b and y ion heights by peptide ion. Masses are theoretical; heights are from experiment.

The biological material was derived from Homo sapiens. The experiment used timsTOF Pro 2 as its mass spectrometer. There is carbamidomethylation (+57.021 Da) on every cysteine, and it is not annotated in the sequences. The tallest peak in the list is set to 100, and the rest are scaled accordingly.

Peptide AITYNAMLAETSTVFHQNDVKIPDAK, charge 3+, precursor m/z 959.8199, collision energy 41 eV
430.230 : 100.0 "y4"
449.239 : 17.9 "b4"
500.277 : 10.6 "y9++"
543.314 : 28.5 "y5"
563.282 : 19.5 "b5"
634.320 : 37.4 "b6"
671.409 : 34.2 "y6"
706.370 : 56.1 "y12++"
765.360 : 34.2 "b7"
770.477 : 35.0 "y7"
806.428 : 24.4 "y14++"
849.944 : 52.1 "y15++"
878.444 : 9.8 "b8"
885.504 : 8.1 "y8"
900.468 : 23.6 "y16++"
949.481 : 43.1 "b9"
964.989 : 41.5 "y17++"
999.547 : 44.7 "y9"
1000.508 : 49.6 "y18++"
1057.050 : 49.6 "y19++"
1104.026 : 41.5 "b20++"
1122.570 : 39.0 "y20++"
1127.605 : 8.1 "y10"
1158.089 : 66.7 "y21++"
1179.571 : 38.2 "b11"
1215.110 : 23.6 "y22++"
1224.615 : 34.2 "b22++"
1264.664 : 8.9 "y11"
1296.642 : 26.8 "y23++"
1330.655 : 48.8 "b24++"
1347.166 : 30.1 "y24++"
1411.733 : 27.6 "y12"

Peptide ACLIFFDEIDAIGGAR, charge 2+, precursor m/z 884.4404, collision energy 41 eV
232.075 : 21.2 "b2"
246.156 : 11.5 "y2"
303.178 : 3.4 "y3"
345.159 : 100.0 "b3"
360.199 : 43.1 "y4"
458.243 : 25.5 "b4"
473.283 : 11.2 "y5"
544.320 : 32.5 "y6"
605.312 : 20.3 "b5"
659.347 : 19.8 "y7"
752.380 : 11.1 "b6"
772.431 : 32.2 "y8"
867.407 : 4.8 "b7"
901.474 : 14.5 "y9"
996.450 : 6.0 "b8"
1016.501 : 26.3 "y10"
1109.534 : 3.7 "b9"
1163.569 : 49.1 "y11"
1224.561 : 6.5 "b10"
1295.598 : 8.2 "b11"
1310.638 : 61.7 "y12"
1408.682 : 4.0 "b12"
1423.722 : 17.4 "y13"
1536.806 : 7.2 "y14"

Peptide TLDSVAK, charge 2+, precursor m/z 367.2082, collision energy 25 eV
218.150 : 100.0 "y2"
317.218 : 13.3 "y3"
404.250 : 60.0 "y4"
519.277 : 88.0 "y5"
632.361 : 49.3 "y6"

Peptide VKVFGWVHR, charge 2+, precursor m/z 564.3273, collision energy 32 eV
228.171 : 35.8 "b2"
312.178 : 19.0 "y2"
327.239 : 45.3 "b3"
411.246 : 64.9 "y3"
474.307 : 36.5 "b4"
597.326 : 72.3 "y4"
654.347 : 100.0 "y5"
801.415 : 67.1 "y6"
900.484 : 88.3 "y7"
1028.579 : 8.8 "y8"

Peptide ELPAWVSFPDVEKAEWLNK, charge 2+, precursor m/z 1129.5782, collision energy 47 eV
261.156 : 95.8 "y2"
340.187 : 89.6 "b3"
411.224 : 100.0 "b4"
560.319 : 22.9 "y4"
597.303 : 47.9 "b5"
696.372 : 87.5 "b6"
760.399 : 47.9 "y6"
783.404 : 72.9 "b7"
888.494 : 22.9 "y7"
1017.536 : 50.0 "y8"
1328.684 : 97.9 "y11"
1475.753 : 20.8 "y12"
1562.785 : 43.8 "y13"
1661.853 : 43.8 "y14"
1698.837 : 58.3 "b15"

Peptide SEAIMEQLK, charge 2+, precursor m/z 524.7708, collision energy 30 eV
260.197 : 49.5 "y2"
288.119 : 11.8 "b3"
388.255 : 90.3 "y3"
517.298 : 40.9 "y4"
648.339 : 82.8 "y5"
761.423 : 100.0 "y6"
832.460 : 90.3 "y7"
961.502 : 10.8 "y8"

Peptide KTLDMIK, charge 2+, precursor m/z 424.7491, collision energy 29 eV
260.197 : 24.1 "y2"
343.234 : 29.8 "b3"
391.237 : 80.4 "y3"
458.261 : 53.1 "b4"
506.264 : 63.3 "y4"
589.301 : 39.6 "b5"
619.348 : 4.1 "y5"
702.385 : 26.9 "b6"
720.396 : 100.0 "y6"

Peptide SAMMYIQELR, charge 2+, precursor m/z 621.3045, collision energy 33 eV
288.203 : 63.2 "y2"
290.117 : 61.8 "b3"
417.246 : 21.5 "y3"
421.157 : 43.8 "b4"
545.304 : 100.0 "y4"
584.221 : 43.8 "b5"
658.388 : 65.3 "y5"
821.452 : 55.6 "y6"
952.492 : 58.3 "y7"
954.406 : 15.3 "b8"
1083.533 : 15.3 "y8"